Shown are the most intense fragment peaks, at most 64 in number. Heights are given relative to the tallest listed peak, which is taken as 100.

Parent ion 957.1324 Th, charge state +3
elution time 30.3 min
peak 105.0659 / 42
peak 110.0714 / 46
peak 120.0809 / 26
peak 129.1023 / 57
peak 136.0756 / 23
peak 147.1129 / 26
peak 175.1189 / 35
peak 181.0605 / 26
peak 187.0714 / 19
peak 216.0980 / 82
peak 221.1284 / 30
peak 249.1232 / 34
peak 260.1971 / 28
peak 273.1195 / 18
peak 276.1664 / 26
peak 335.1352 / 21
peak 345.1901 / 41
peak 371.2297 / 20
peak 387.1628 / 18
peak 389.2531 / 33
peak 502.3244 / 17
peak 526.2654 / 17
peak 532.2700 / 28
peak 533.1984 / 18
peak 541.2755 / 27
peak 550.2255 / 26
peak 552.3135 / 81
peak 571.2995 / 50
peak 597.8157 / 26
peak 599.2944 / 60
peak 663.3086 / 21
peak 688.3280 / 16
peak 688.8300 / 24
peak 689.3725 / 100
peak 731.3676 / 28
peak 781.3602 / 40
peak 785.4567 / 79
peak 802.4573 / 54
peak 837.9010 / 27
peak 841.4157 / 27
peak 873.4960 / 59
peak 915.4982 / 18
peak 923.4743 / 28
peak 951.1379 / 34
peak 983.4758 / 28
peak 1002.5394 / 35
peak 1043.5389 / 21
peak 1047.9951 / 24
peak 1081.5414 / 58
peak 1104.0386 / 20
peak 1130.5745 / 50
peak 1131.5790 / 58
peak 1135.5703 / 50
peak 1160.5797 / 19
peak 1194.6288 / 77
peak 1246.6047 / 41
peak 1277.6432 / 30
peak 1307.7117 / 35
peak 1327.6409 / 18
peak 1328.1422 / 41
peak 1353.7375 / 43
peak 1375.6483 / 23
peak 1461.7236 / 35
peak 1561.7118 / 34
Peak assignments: 175.1189 (y1) | 276.1664 (y2) | 389.2531 (y3) | 552.3135 (y4) | 689.3725 (y5) | 345.1901 (y5²⁺) | 802.4573 (y6) | 873.4960 (y7) | 1002.5394 (y8) | 1131.5790 (y9) | 1246.6047 (y10) | 1375.6483 (y11) | 688.3280 (y11²⁺) | 1561.7118 (y13) | 781.3602 (y13²⁺) | 837.9010 (y14²⁺) | 1135.5703 (y20²⁺) | 249.1232 (b2) | 599.2944 (b5) | 923.4743 (b8) | 1081.5414 (b10) | 541.2755 (b10²⁺) | 1194.6288 (b11) | 597.8157 (b11²⁺) | 1307.7117 (b12) | 532.2700 (b10-H2O²⁺) | 221.1284 (a2) | 571.2995 (a5) | 951.1379 (p-NH3³⁺) | 187.0714 (int. GE) | 371.2297 (int. VSAL) | 110.0714 (immonium H) | 120.0809 (immonium F) | 136.0756 (immonium Y) | 688.8300 (y11²⁺ 13C)
Top candidate: TFVNHPQVSALLGEEDEEALHYLTR at M+1
Estimated probability: 90%
Modified residues: none
Matched intensity: 61%
Bonds covered: 17 of 24
Neutral mass: 2868.375 Da (M+1 peak)

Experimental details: Source species: Homo sapiens. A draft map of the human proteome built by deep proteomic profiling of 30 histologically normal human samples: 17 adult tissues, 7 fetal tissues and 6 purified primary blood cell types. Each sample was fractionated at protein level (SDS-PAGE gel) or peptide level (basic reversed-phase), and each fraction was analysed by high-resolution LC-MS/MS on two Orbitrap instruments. Fragmentation was done with HCD.